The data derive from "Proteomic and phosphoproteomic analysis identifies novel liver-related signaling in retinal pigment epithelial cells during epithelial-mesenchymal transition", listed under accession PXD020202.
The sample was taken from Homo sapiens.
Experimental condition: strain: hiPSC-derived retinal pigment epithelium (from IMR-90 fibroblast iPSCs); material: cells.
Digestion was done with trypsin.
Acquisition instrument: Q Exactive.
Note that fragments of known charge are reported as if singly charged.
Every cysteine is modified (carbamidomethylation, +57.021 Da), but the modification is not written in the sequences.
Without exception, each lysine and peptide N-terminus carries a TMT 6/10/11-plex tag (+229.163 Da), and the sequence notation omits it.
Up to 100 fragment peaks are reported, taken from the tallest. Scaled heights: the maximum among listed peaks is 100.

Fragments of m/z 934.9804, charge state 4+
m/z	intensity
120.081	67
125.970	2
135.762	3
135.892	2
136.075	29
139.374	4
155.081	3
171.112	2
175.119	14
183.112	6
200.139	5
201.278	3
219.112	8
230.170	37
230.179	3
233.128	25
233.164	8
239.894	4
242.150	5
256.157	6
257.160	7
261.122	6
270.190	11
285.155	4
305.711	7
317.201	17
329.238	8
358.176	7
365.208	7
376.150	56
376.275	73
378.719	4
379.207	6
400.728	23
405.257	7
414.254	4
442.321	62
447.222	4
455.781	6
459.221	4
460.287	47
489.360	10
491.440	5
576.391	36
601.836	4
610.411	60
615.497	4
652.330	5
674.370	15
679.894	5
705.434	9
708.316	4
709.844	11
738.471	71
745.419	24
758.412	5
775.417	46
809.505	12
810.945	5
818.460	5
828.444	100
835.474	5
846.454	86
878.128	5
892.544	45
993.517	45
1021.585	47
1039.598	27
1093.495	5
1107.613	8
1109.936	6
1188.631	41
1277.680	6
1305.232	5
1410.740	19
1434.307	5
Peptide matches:
* VLPAQATEYAFAFIQVPQDDDARTDAVDSVVR | fairly confident, 90%
Theoretical neutral mass: 3735.8947 Da; Intensity explained: 45%; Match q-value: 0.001; Species: Homo sapiens
Annotation:
imm(F) 120.081
imm(Y) 136.075
int(AV) 171.112
y1 175.119
int(AF) 219.112
cleaved tag 230.170
int(IQ) 242.150
y2-NH3 257.160
b1 329.238
b2 442.321
y4 460.287
b4 610.411
y12^2 652.330
y13^2 709.844
b5 738.471
y7 745.419
b6 809.505
b7-H2O 892.544
b8-H2O 1021.585
b8 1039.598
y11 1188.631